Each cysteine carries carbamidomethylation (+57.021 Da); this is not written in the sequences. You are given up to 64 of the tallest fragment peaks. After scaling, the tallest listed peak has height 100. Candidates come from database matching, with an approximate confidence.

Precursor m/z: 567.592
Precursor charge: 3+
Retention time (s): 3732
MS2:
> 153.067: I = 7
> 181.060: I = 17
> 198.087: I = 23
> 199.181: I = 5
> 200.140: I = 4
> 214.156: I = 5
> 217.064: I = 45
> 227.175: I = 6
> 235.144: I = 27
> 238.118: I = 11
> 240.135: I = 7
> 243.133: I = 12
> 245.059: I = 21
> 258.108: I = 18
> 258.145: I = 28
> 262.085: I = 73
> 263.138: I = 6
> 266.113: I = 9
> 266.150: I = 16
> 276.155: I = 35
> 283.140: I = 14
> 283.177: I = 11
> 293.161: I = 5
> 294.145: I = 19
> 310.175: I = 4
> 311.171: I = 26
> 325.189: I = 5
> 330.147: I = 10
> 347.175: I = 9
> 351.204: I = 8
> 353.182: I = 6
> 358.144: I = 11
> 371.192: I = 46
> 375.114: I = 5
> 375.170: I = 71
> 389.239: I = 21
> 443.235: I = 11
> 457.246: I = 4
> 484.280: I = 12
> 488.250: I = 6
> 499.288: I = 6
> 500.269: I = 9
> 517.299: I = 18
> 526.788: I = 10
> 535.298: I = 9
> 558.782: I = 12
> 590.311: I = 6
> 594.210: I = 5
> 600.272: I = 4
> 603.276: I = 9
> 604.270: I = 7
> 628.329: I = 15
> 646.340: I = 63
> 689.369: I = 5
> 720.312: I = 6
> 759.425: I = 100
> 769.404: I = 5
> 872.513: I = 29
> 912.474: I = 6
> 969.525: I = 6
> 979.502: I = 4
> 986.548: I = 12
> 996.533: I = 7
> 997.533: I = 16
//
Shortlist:
- YVPEDHDQLM[Oxidation]FYK - 0.90
Modified residues: oxidation on M10 | Formula: C78H109N17O24S | Theoretical neutral mass: 1699.7552 Da | Intensity explained: 5% | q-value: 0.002
Annotation: y2 at 310.175; y3 at 457.246; b2 at 263.138; b5 at 604.270; a2 at 235.144
Likely co-fragmented peptide: M[Oxidation]NIIEQIEK/2 at m/z 567.30, with b2 at 262.085; y2 at 276.155; b3 at 375.170; y3 at 389.239; b4 at 488.250; y4 at 517.299; y5 at 646.340; y6 at 759.425; y7 at 872.513; y8 at 986.548

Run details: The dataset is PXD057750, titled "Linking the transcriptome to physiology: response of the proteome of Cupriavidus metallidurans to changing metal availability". Organism of origin: Cupriavidus metallidurans CH34. Conditions of this sample: medium: Tris-buffered mineral salt medium with sodium gluconate. The peptides result from digestion with trypsin. Acquired on Orbitrap Exploris 480 with HCD.